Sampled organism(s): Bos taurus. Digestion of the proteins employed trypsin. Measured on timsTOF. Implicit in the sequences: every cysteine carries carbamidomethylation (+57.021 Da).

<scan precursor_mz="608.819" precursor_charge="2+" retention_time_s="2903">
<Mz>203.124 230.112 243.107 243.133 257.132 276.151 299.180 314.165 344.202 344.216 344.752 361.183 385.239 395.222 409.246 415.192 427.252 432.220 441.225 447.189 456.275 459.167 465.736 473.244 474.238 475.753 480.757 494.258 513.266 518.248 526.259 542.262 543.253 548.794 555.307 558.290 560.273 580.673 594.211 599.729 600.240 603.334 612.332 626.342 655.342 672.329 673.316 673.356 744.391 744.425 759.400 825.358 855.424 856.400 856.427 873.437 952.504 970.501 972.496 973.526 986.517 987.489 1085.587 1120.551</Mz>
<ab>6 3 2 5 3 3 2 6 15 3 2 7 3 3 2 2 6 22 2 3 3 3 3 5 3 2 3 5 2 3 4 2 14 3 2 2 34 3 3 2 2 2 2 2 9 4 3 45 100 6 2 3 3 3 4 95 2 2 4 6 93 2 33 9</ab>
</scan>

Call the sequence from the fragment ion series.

A precursor at m/z 608.819 with charge 2+ means a neutral mass of 1215.623 Da.

y ions read from the C-terminal end; the starting point is water plus a proton (19.018):
y(n) 361.183: +342.165 = a gap consistent with R + W
y(n) 432.220: +71.037 = A
y(n) 560.273: +128.053 = Q
y(n) 673.356: +113.083 = L/I
y(n) 744.391: +71.035 = A
y(n) 873.437: +129.046 = E
y(n) 986.517: +113.080 = L/I
y(n) 1085.587: +99.070 = V
Difference between MH+ and the last y ion: 131.04 = M

b series, reading in from the N-terminus, initial value a proton (1.007):
b(n) 344.202: +343.195 = a gap, not read here
b(n) 473.244: +129.042 = E

These steps get as far as MVLEALQA<gap 342.165>, leaving the gaps open. L = Leu or Ile.

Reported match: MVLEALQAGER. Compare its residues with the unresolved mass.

GER weighs 342.165, for the gap of 342.165.
Calculated mass 1215.628 Da; observed 1215.623 Da.

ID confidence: 99%
Peak labels: 203.124 (a2) | 243.133 (internal LE) | 344.202 (b3) | 361.183 (y3) | 415.192 (y4-NH3) | 427.252 (internal LEAL) | 432.220 (y4) | 473.244 (b4) | 526.259 (b5-H2O) | 542.262 (y5-H2O) | 543.253 (y5-NH3) | 560.273 (y5) | 655.342 (y6-H2O) | 673.356 (y6) | 744.391 (y7) | 855.424 (y8-H2O) | 856.427 (y8-NH3) | 873.437 (y8) | 986.517 (y9) | 1085.587 (y10)